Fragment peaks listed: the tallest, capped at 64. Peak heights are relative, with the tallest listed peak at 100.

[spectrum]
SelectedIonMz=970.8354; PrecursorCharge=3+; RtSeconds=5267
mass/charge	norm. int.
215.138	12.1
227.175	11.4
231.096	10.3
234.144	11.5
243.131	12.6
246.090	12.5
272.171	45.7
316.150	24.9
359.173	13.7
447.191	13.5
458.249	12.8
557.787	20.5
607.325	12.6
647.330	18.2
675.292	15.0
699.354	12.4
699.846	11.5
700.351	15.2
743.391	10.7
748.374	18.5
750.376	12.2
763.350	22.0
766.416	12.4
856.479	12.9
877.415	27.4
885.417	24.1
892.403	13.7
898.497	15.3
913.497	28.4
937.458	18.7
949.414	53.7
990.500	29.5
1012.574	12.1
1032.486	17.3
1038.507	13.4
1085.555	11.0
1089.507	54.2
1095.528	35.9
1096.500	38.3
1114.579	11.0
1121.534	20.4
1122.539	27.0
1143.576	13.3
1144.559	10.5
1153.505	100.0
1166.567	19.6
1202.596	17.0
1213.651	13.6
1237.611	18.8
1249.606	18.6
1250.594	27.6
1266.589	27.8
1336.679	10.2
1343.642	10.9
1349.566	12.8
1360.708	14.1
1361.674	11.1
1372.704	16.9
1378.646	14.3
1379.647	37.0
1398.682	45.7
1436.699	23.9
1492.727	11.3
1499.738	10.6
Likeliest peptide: TELKQQGITDVFIGLIGFGEGM[Oxidation]TWPR picked at isotope +1 (strong, 90%)
Elemental formula: C132H205N33O39S; Calculated monoisotopic mass: 2908.4793 Da; Intensity explained: 46%; Observed mass: 2909.484 Da (M+1 peak); Order not shown by the fragments: T1-E2, L3-I8, T9-D10, G14-L15, G21-T23, P25-R26
Annotation:
m/z 1153.505: y(10)
m/z 1089.507: y(10)-CH4SO
m/z 949.414: y(8)
m/z 272.171: y(2)
m/z 1096.500: y(9)
m/z 1266.589: y(11)
m/z 885.417: y(8)-CH4SO
m/z 1436.699: y(13)
m/z 763.350: y(6)
m/z 557.787: b(10)++
m/z 1032.486: y(9)-CH4SO
m/z 1202.596: y(11)-CH4SO
m/z 1372.704: y(13)-CH4SO
m/z 898.497: b(8)
m/z 700.351: y(6)-CH4SO 13C
m/z 1360.708: b(12)
m/z 892.403: y(7)
m/z 1213.651: b(11)
m/z 458.249: y(3)
m/z 607.325: b(11)++
m/z 699.354: y(6)-CH4SO
m/z 1361.674: y(12)-H2O
m/z 1114.579: b(10)
m/z 231.096: b(2)
Probably co-isolated: SVEMLEQMIETGMNVAR/2 at m/z 969.46, with b(3) 316.150, b(4) 447.191, y(6) 647.330, y(7) 748.374, y(8) 877.415, y(9) 990.500, y(10) 1121.534, y(11) 1249.606, y(12) 1378.646

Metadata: The biological material was derived from Nasonia vitripennis. Proteins were subjected to digestion with trypsin. For these measurements the instrument was Q Exactive HF.